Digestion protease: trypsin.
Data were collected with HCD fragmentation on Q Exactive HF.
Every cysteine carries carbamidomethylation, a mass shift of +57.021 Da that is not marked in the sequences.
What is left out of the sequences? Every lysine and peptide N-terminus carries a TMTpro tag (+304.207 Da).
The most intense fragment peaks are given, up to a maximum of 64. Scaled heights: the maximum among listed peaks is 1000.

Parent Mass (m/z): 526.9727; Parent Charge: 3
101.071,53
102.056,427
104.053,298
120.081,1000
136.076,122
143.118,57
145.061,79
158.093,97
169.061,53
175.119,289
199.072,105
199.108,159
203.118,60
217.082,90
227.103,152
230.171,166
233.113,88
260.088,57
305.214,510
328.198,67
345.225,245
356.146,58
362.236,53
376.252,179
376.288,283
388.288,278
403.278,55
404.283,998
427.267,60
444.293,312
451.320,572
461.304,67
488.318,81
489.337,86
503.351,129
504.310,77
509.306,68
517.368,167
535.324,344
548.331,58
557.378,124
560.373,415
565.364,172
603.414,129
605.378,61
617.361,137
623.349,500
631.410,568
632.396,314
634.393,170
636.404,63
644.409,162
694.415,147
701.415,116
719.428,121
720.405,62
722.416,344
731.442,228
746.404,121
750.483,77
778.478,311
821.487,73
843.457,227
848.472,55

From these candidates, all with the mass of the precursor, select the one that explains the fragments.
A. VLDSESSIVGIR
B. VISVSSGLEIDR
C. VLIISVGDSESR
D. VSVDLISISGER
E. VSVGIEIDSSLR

Result: A, VLDSESSIVGIR.

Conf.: 0.99
Explained peaks: 404.283 [b(1)], 305.214 [intact tag], 102.056 [Imm-E], 632.396 [b(3)], 444.293 [y(4)], 175.119 [y(1)], 376.288 [a(1)], 345.225 [y(3)], 731.442 [y(7)], 843.457 [y(8)-NH3], 517.368 [b(2)], 644.409 [y(6)], 557.378 [y(5)], 719.428 [b(4)], 701.415 [b(4)-H2O], 158.093 [y(1)-NH3], 328.198 [y(3)-NH3], 427.267 [y(4)-NH3], 848.472 [b(5)]